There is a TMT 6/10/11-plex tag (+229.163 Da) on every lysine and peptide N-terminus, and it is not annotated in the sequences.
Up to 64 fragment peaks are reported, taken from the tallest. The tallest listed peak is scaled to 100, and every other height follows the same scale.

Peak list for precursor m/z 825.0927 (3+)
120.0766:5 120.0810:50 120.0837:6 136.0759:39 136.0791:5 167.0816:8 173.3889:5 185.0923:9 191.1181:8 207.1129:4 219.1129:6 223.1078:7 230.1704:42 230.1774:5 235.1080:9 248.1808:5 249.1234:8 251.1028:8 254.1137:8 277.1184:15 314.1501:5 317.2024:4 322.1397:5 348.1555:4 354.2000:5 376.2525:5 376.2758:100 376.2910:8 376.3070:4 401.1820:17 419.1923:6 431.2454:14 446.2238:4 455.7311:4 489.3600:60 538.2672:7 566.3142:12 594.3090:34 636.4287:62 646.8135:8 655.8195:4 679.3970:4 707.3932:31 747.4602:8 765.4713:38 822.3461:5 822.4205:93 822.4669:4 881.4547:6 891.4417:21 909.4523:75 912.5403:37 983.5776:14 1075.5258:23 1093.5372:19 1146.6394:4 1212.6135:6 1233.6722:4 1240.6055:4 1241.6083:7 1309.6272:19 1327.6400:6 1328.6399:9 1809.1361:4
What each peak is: y1 = 376.2758; y2 = 489.3600; y3 = 636.4287; y4 = 765.4713; y5 = 912.5403; y6 = 983.5776; y7 = 1146.6394; y8 = 1233.6722; b1 = 317.2024; b2 = 431.2454; b3 = 594.3090; b4 = 707.3932; b5 = 822.4205; b6 = 909.4523; b8 = 1093.5372; b9 = 1240.6055; b10 = 1327.6400; y4-H2O = 747.4602; b6-H2O = 891.4417; b8-H2O = 1075.5258; b10-H2O = 1309.6272; a3 = 566.3142; a4 = 679.3970; a6 = 881.4547; a9 = 1212.6135; int SP-H2O = 167.0816; int SP = 185.0923; int AF-CO = 191.1181; int SF-CO = 207.1129; int AF = 219.1129; int SY-CO = 223.1078; int SF = 235.1080; int FE-CO = 249.1234; int SY = 251.1028; int FE = 277.1184; int SFS = 322.1397; int AFE = 348.1555; int SPSF = 419.1923; Imm-F = 120.0810; Imm-Y = 136.0759; intact tag = 230.1704
Rank 1: SNYLDSPSFSYAFEFLK
Confidence in the match: confident
Alternative assignments: none in contention
Modified residues: only the fixed ones
Elemental formula: C112[13C]8H171N21[15N]2O33
Mass error: -2.3 ppm
Intensity explained: 87%
Backbone bonds with an ion: 15 of 16
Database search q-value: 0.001
Organism: Drosophila melanogaster
Measured neutral mass: 2472.256 Da

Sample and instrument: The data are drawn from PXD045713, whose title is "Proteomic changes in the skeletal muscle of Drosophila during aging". The sample analysed here came from Drosophila melanogaster. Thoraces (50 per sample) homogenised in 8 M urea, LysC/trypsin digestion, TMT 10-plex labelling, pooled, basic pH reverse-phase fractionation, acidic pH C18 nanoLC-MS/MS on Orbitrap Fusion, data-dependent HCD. Recorded for this sample: run type: fraction series; strain: w1118; material: thorax (skeletal muscle), male; mixed conditions: age 1 week and 8 weeks; fraction: 3. The peptides result from digestion with trypsin. Mass spectrometer: Orbitrap Fusion. Fragmentation method: HCD.